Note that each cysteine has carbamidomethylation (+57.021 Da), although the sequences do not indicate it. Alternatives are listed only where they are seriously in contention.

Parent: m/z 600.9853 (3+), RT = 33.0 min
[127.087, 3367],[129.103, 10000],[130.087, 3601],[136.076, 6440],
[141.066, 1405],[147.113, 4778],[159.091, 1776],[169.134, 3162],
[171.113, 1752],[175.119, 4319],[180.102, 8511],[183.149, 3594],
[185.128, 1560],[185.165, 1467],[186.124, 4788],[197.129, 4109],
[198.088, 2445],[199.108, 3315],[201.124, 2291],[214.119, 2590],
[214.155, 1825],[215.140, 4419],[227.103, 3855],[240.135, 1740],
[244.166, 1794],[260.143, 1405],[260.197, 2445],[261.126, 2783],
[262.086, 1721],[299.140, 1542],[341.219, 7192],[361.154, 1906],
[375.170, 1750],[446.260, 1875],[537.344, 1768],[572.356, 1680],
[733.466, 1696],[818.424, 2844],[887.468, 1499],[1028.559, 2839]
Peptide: IM[Oxidation]NVIGEPIDEKGELK [90%]
Mods: oxidation on M2
Precursor mass error: +0.1 ppm
Cleavages seen: 7 of 15
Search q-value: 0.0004
Order not fixed by the main ion series: I1-M2, V4-E7, P8-I9, D10-K12, G13-E14
Peak annotations: y1-18 = 129.103 | y1-17 = 130.087 | y1 = 147.113 | b2-64 = 197.129 | y2 = 260.197 | b2 = 261.126 | b3 = 375.170 | y4 = 446.260 | y7 = 818.424 | y9 = 1028.559

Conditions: The digestion used trypsin. Note that fragmentation was by HCD.